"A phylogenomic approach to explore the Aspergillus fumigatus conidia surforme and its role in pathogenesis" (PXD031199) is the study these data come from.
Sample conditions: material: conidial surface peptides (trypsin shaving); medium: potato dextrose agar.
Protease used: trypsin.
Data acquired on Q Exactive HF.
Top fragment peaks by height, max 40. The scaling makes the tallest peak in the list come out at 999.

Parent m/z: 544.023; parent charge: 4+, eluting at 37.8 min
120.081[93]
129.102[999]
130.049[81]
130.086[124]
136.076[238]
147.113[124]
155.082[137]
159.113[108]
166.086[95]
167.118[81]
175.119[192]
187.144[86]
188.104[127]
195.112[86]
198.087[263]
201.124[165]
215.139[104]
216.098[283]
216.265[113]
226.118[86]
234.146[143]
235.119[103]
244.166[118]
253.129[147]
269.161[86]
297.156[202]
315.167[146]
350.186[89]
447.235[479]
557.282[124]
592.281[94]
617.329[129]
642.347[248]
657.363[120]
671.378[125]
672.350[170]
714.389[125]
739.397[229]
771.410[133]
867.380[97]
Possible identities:
#1 TSKPTRDMEHPGPPPPDVSK 90%
PTMs: none
Molecular formula: C93H149N27O31S
Share of listed intensity explained: 38%
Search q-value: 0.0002
Neutral mass: 2172.063 Da
Residues whose order the peaks leave open: T1-R6, D7-H10, G12-P13, P15-V18
Fragment ions: y1-H2O+ (129.102), y1-NH3+ (130.086), y1+ (147.113), y2+ (234.146), y9++ (447.235), b10++ (592.281), y6+ (642.347), b6+ (671.378), y7+ (739.397)